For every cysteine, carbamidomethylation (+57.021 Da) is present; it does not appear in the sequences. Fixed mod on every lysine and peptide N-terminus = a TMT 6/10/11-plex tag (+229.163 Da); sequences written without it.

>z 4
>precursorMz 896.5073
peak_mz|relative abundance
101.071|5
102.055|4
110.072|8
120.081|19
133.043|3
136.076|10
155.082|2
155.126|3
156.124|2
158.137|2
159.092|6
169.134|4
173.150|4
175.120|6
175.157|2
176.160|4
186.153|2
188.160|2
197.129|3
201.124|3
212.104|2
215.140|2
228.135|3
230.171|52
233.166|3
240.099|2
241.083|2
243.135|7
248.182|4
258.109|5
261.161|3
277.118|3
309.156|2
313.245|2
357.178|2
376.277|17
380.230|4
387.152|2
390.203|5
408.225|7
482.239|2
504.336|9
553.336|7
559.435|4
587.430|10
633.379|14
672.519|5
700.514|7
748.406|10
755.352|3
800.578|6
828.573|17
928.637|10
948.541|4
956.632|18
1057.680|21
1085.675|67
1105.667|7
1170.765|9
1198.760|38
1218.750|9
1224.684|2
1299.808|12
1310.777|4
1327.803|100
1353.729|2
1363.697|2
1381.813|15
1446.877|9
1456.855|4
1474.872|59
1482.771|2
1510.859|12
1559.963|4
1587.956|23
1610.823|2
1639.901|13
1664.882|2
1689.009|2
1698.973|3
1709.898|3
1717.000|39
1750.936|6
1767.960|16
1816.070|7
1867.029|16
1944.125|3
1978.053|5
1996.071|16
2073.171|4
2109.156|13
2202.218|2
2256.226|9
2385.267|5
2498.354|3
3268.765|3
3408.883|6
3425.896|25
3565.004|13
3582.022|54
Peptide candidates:
- KLQQELEFLEVQEEYIKDEQK (very high)
Mods: only the fixed ones
Elemental formula: C151[13C]16H268N32[15N]4O49
Monoisotopic mass: 3582.0004 Da
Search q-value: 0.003
From protein: 26S proteasome regulatory subunit 6B (PSMC4, P43686)
Protein positions: 46-66
Neutral mass: 3582.000 Da
Residues whose order the peaks leave open: none
Matched peaks: 376.277 [y1] | 504.336 [y2] | 633.379 [y3] | 748.406 [y4] | 1105.667 [y5] | 553.336 [y5^2] | 1218.750 [y6] | 1381.813 [y7] | 1510.859 [y8] | 1639.901 [y9] | 1767.960 [y10] | 1867.029 [y11] | 1996.071 [y12] | 2109.156 [y13] | 2256.226 [y14] | 2385.267 [y15] | 2498.354 [y16] | 587.430 [b1] | 700.514 [b2] | 828.573 [b3] | 956.632 [b4] | 1085.675 [b5] | 1198.760 [b6] | 1327.803 [b7] | 1474.872 [b8] | 1587.956 [b9] | 1717.000 [b10] | 1816.070 [b11] | 1944.125 [b12] | 2073.171 [b13] | 2202.218 [b14] | 1750.936 [y10-NH3] | 1978.053 [y12-H2O] | 1310.777 [b7-NH3] | 1456.855 [b8-H2O] | 559.435 [a1] | 672.519 [a2] | 800.578 [a3] | 928.637 [a4] | 1057.680 [a5] | 1170.765 [a6] | 1299.808 [a7] | 1446.877 [a8] | 1559.963 [a9] | 1689.009 [a10] | 215.140 [int(EL-CO)] | 228.135 [int(VQ)] | 233.166 [int(FL-CO)] | 240.099 [int(QE-H2O)] | 243.135 [int(EL)] | 258.109 [int(QE)] | 261.161 [int(FL)] | 277.118 [int(EF)] | 357.178 [int(EVQ)] | 387.152 [int(QEE)] | 390.203 [int(LEF)] | 101.071 [imm(Q)] | 102.055 [imm(E)] | 120.081 [imm(F)] | 136.076 [imm(Y)] | 230.171 [intact tag]

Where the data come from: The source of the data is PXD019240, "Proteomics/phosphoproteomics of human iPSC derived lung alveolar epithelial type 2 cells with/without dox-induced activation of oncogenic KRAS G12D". The sample was prepared from Homo sapiens. Recorded for this sample: strain: iPSC line with NKX2-1 GFP and SFTPC tdTomato reporters; material: iPSC-derived alveolar epithelial type 2 cells; genotype: doxycycline-inducible KRAS G12D in AAVS1; extract: whole proteome; tmt mix: doxycycline vs vehicle. Cleavage enzyme: trypsin. The instrument was Q Exactive HF-X. These are deconvoluted peaks, so an ion of higher charge, the precursor included, can appear at its 1+ m/z.